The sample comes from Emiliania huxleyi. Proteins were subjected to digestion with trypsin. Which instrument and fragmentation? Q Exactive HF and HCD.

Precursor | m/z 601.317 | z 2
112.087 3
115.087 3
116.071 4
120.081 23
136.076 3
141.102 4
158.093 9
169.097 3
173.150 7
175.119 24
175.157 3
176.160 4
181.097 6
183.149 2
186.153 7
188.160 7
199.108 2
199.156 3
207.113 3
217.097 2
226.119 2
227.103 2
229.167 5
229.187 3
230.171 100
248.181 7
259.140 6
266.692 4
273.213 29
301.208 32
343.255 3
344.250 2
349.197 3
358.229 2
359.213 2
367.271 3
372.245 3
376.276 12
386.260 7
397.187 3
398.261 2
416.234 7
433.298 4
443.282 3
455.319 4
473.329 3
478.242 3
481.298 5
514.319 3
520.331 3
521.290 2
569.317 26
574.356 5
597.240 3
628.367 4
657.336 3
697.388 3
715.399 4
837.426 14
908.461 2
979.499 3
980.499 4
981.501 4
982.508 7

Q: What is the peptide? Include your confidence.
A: (+229.16)-APM(+15.99)FSFTR (95%)

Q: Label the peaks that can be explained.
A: y1 = 175.119, y5 = 657.336, b1 = 301.208, b2 = 398.261, y1-NH3 = 158.093, y2-NH3 = 259.140, y7-CH4SO = 837.426, b3-CH4SO = 481.298, b4-CH4SO = 628.367, b5-CH4SO = 715.399, b6-H2O = 908.461, a1 = 273.213, parent-CH4SO++ = 569.317, imm R-NH3 = 112.087, imm F = 120.081, intact tag = 230.171

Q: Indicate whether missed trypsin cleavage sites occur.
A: There are none.

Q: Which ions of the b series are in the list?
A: b1 and b2.

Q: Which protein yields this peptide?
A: Carbamoyl phosphate synthetase (CPS1, R1EDI0), residues 1389 to 1396 (other genes whose proteins hold it: 1).